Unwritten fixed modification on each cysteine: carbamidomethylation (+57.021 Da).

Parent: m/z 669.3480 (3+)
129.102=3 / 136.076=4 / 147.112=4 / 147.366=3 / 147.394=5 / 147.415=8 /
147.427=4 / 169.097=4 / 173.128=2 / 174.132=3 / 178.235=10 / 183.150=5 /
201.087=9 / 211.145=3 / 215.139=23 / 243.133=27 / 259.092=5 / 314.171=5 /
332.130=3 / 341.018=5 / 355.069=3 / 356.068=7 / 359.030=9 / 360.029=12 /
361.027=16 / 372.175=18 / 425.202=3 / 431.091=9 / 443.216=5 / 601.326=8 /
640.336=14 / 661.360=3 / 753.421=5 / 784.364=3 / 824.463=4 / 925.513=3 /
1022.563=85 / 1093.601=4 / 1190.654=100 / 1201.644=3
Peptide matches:
1) IEELAEMPAPTAIHENIK | 98%
Modifications: none | Share of listed intensity explained: 72% | Bonds covered: 11 of 17 | Species: Trichoplusia ni | Observed mass: 2005.022 Da | Residues whose order the peaks leave open: I1-E2, L4-E6, H14-I17
Peak assignments:
129.102=3 y1-H2O+ / 136.076=4 unassigned / 147.112=4 y1+ / 147.366=3 unassigned / 147.394=5 unassigned / 147.415=8 unassigned /
147.427=4 unassigned / 169.097=4 PA internal / 173.128=2 unassigned / 174.132=3 unassigned / 178.235=10 unassigned / 183.150=5 unassigned /
201.087=9 AE internal / 211.145=3 unassigned / 215.139=23 a2+ / 243.133=27 b2+ / 259.092=5 EE internal / 314.171=5 ELA internal /
332.130=3 AEM internal / 341.018=5 unassigned / 355.069=3 unassigned / 356.068=7 unassigned / 359.030=9 unassigned / 360.029=12 unassigned /
361.027=16 unassigned / 372.175=18 b3+ / 425.202=3 unassigned / 431.091=9 unassigned / 443.216=5 EELA internal / 601.326=8 unassigned /
640.336=14 y5+ / 661.360=3 y12++ / 753.421=5 y6+ / 784.364=3 unassigned / 824.463=4 y7+ / 925.513=3 y8+ /
1022.563=85 y9+ / 1093.601=4 y10+ / 1190.654=100 y11+ / 1201.644=3 unassigned

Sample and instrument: Organisms in this study: Spodoptera frugiperda and Trichoplusia ni. The sample: strain: High Five; material: cells; extract: tryptic peptides, high pH reversed-phase prefractionated; method: MaxQuant Andromeda peak list, HCD FTMS. Peptides were generated by digestion with trypsin. Where isotope peaks gave a fragment's charge, it was converted to its singly charged m/z.